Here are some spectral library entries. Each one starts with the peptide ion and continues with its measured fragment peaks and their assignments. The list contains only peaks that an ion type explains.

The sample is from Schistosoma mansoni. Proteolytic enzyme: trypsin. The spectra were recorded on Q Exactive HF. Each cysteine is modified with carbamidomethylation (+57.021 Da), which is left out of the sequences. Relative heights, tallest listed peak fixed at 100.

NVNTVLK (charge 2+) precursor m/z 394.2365
72.081, int 89 (immonium V)
74.061, int 4 (immonium T)
84.081, int 40 (immonium K-NH3)
86.097, int 100 (immonium L/I)
87.055, int 15 (a1)
101.108, int 2 (immonium K)
129.102, int 38 (y1-H2O)
130.086, int 15 (y1-NH3)
147.113, int 31 (y1)
173.128, int 2 (int(TV-CO))
183.113, int 1 (int(TV-H2O))
186.124, int 59 (a2)
197.092, int 1 (b2-NH3)
201.123, int 6 (int(TV))
214.118, int 8 (b2)
216.098, int 9 (int(NT))
242.186, int 4 (y2-H2O)
260.196, int 23 (y2)
297.156, int 10 (int(VNT-H2O))
315.165, int 11 (int(VNT))
359.264, int 6 (y3)
411.197, int 2 (b4-H2O)
412.181, int 1 (b4-NH3)
428.248, int 2 (int(NTVL))
460.313, int 10 (y4)
556.348, int 3 (y5-H2O)
557.331, int 7 (y5-NH3)
574.356, int 27 (y5)
673.427, int 2 (y6)
Chance of being right: 0.99

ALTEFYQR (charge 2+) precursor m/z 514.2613
74.061, int 10 (immonium T)
84.045, int 8 (immonium E-H2O)
86.097, int 100 (immonium L/I)
101.071, int 5 (immonium Q)
102.055, int 3 (immonium E)
112.087, int 2 (immonium R-NH3)
120.081, int 9 (immonium F)
136.075, int 10 (immonium Y)
157.133, int 62 (a2)
158.092, int 2 (y1-NH3)
175.119, int 19 (y1)
185.128, int 19 (b2)
197.128, int 3 (int(LT-H2O))
215.138, int 3 (int(LT))
268.164, int 5 (b3-H2O)
286.150, int 4 (y2-NH3)
286.176, int 3 (b3)
303.177, int 5 (y2)
378.165, int 3 (int(TEF))
449.215, int 3 (y3-NH3)
466.241, int 22 (y3)
613.308, int 89 (y4)
724.343, int 9 (y5-H2O)
742.351, int 36 (y5)
843.399, int 98 (y6)
Chance of being right: 0.99

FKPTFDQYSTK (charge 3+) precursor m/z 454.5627
101.071, int 8 (immonium Q)
120.081, int 100 (immonium F)
129.102, int 77 (y1-H2O)
130.086, int 19 (y1-NH3)
136.075, int 26 (immonium Y)
147.113, int 29 (y1)
248.160, int 11 (y2)
276.170, int 3 (b2)
317.181, int 3 (y3-H2O)
335.192, int 21 (y3)
461.202, int 13 (int(PTFD))
498.255, int 17 (y4)
609.288, int 20 (y5-NH3)
626.312, int 5 (y5)
724.309, int 3 (y6-NH3)
736.369, int 4 (b6)
741.343, int 6 (y6)
Chance of being right: 0.99

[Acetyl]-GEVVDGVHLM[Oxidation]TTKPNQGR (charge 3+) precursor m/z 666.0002
175.118, int 23 (y1)
229.081, int 83 (b2)
272.123, int 3 (int(VDG))
294.155, int 13 (int(GVH))
300.154, int 48 (a3)
310.139, int 29 (b3-H2O)
328.149, int 58 (b3)
409.181, int 11 (int(DGVH))
571.292, int 100 (y5)
695.882, int 6 (y13-CH4SO++)
699.385, int 26 (y6)
727.878, int 5 (y13++)
785.391, int 6 (y14++)
800.434, int 18 (y7)
834.927, int 10 (y15++)
901.482, int 49 (y8)
984.516, int 82 (y9-CH4SO)
1048.514, int 37 (y9)
1097.602, int 47 (y10-CH4SO)
1161.603, int 23 (y10)
1234.658, int 11 (y11-CH4SO)
1298.656, int 9 (y11)
Chance of being right: 0.99